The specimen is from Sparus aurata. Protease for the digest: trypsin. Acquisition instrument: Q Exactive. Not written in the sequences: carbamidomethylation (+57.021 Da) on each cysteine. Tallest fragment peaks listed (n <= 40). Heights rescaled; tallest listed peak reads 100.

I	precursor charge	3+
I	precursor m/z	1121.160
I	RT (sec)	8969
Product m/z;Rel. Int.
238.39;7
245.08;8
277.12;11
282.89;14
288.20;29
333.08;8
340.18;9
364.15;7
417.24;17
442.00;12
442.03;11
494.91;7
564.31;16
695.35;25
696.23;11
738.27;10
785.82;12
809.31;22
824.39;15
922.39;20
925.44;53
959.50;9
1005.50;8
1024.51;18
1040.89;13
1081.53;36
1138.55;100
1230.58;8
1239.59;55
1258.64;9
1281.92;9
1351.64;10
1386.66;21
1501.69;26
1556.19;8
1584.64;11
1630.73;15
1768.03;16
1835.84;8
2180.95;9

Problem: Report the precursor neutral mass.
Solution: Multiplying (m/z − 1.00728) by 3 gives a neutral mass of 3360.458 Da.

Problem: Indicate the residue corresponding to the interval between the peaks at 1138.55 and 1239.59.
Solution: Here the gap is 101.04, a match for threonine (T) with its residue mass of 101.05.

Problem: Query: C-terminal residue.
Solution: R (arginine).

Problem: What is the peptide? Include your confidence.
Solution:
  LN(deam)GCYEALSGGSTSEGFEDFTGGVTEMFELR	90%

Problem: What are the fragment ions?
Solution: 288.20 (y2) | 417.24 (y3) | 564.31 (y4) | 695.35 (y5) | 824.39 (y6) | 925.44 (y7) | 1024.51 (y8) | 1081.53 (y9) | 1138.55 (y10) | 1239.59 (y11) | 1386.66 (y12) | 1501.69 (y13) | 1630.73 (y14) | 738.27 (b6) | 809.31 (b7) | 922.39 (b8) | 1584.64 (b16) | 245.08 (internal-ED) | 277.12 (internal-FE) | 333.08 (internal-N(deam)GC) | 364.15 (internal-YEA)

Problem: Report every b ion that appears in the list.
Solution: b6, b7, b8 and b16.

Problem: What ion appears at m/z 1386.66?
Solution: m/z 1386.66 is due to y12, that is, the last 12 residues (FTGGVTEMFELR), charge 1+.

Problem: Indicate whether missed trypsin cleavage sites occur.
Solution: No, none.